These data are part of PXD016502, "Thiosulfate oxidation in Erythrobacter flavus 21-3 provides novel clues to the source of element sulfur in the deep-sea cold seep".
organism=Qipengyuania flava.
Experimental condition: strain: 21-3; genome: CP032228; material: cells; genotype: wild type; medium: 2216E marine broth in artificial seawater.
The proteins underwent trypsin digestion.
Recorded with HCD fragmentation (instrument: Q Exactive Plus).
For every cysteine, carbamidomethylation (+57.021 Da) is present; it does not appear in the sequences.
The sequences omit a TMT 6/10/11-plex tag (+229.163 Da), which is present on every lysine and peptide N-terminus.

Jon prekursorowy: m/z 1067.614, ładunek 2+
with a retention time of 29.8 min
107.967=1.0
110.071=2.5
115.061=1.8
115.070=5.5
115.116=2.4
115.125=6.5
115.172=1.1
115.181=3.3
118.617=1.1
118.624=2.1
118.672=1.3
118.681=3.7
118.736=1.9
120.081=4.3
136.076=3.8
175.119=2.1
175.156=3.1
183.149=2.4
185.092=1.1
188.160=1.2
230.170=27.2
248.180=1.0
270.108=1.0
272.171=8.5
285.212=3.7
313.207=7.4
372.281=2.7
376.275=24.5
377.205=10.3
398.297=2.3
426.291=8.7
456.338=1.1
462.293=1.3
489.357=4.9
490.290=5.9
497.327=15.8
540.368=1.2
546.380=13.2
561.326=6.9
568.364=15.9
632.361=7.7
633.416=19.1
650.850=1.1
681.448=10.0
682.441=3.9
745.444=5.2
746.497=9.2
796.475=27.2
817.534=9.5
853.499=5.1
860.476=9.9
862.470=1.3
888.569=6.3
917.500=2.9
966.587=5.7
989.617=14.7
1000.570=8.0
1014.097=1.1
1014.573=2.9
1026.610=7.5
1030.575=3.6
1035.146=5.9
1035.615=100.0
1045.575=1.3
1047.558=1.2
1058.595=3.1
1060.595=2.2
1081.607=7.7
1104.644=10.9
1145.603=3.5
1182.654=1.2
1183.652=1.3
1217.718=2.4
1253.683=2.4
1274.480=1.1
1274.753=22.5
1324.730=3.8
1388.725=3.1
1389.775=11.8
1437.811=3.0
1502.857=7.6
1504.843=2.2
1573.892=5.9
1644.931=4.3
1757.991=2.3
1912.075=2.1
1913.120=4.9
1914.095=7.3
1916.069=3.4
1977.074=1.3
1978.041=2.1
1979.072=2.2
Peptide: M[Oxidation]LAALDGIDTAALSGLK
How sure: high, 99%
Formula: C88[13C]8H166N20[15N]2O29S; Calculated monoisotopic mass: 2133.2121 Da; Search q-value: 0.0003
Assigned peaks:
* 230.170 = intact tag
* 376.275 = y1
* 377.205 = b1
* 426.291 = b2-CH4SO
* 462.293 = a2
* 489.357 = y2
* 490.290 = b2
* 497.327 = b3-CH4SO
* 546.380 = y3
* 561.326 = b3
* 568.364 = b4-CH4SO
* 632.361 = b4
* 633.416 = y4
* 681.448 = b5-CH4SO
* 745.444 = b5
* 746.497 = y5
* 796.475 = b6-CH4SO
* 817.534 = y6
* 853.499 = b7-CH4SO
* 860.476 = b6
* 888.569 = y7
* 917.500 = b7
* 989.617 = y8
* 1030.575 = b8
* 1035.615 = parent-CH4SO^2
* 1058.595 = parent-H2O^2
* 1081.607 = b9-CH4SO
* 1104.644 = y9
* 1145.603 = b9
* 1182.654 = b10-CH4SO
* 1183.652 = b10-CH4SO iso1
* 1217.718 = y10
* 1253.683 = b11-CH4SO
* 1274.753 = y11
* 1324.730 = b12-CH4SO
* 1388.725 = b12
* 1389.775 = y12
* 1437.811 = b13-CH4SO
* 1502.857 = y13
* 1573.892 = y14
* 1644.931 = y15